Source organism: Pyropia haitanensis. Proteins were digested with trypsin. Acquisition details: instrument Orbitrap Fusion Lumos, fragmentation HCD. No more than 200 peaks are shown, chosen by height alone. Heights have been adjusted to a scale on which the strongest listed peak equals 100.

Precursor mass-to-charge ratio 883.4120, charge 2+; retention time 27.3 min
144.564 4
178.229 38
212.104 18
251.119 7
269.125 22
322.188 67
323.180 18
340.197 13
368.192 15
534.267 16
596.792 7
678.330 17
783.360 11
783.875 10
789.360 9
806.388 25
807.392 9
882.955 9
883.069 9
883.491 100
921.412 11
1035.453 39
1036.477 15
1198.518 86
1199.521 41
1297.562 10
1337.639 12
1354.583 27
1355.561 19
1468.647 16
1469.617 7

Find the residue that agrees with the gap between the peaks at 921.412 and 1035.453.
The step is 114.041; asparagine (N) has residue mass 114.043 and matches it.

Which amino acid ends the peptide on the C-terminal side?
R, arginine.

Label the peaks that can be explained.
322.188: y2+, 534.267: y4+, 678.330: y6+, 806.388: y7+, 921.412: y8+, 1035.453: y9+, 1198.518: y10+, 1297.562: y11+, 1354.583: y12+, 1468.647: y13+, 783.360: y14++, 789.360: y7-NH3+, 212.104: internal PN, 269.125: internal PNG, 368.192: internal PNGV, 807.392: y7+ M+1, 1199.521: y10+ M+1

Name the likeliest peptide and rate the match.
LSPNGVYNDQGSPDFR (secure)

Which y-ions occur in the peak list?
y2, y4, y6, y7, y8, y9, y10, y11, y12, y13 and y14.

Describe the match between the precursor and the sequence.
The calculated m/z equals 883.4106; accordingly, the error equals +1.5 ppm.